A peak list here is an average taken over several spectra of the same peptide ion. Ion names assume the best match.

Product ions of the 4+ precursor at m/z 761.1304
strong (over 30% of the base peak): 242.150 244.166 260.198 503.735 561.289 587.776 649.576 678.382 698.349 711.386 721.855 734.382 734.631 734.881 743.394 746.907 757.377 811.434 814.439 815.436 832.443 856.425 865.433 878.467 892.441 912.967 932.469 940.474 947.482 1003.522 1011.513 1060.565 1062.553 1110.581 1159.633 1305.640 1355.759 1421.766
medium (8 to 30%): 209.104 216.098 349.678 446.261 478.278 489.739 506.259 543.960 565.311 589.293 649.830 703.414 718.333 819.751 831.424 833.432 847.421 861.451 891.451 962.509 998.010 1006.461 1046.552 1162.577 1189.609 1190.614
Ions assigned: b3+ (242.150) | y2+ (260.198) | y6++ (349.678) | y4+ (446.261) | b5+ (478.278) | y9++ (506.259) | y15+++ (543.960) | y5+ (561.289) | b6+ (565.311) | y6+ (698.349) | y13++ (711.386) | y14++ (746.907) | y7+ (811.434) | y15++ (815.436) | y8+ (940.474) | b11-CH4SO+ (1006.461) | y9+ (1011.513) | y10+ (1110.581) | y13+ (1421.766)
Candidate peptides: {"AAVVHSGGM(ox)DEVS(carb)LHAPTIVAELHDGEIK": "almost certain"}
Modified residues: oxidation on M9 and carbamylation on S13; Formula: C130H209N37O45S; Monoisotopic mass: 3040.4924 Da; Share of listed intensity explained: 32%; From protein: Bifunctional protein TrpGD (trpGD, P00904); Organism: Escherichia coli; Residues whose order the peaks leave open: A1-V3, V4-H5, G7-L14, P17-I19, G26-E27, I28-K29

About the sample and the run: Sample from Escherichia coli. Acquired with HCD fragmentation.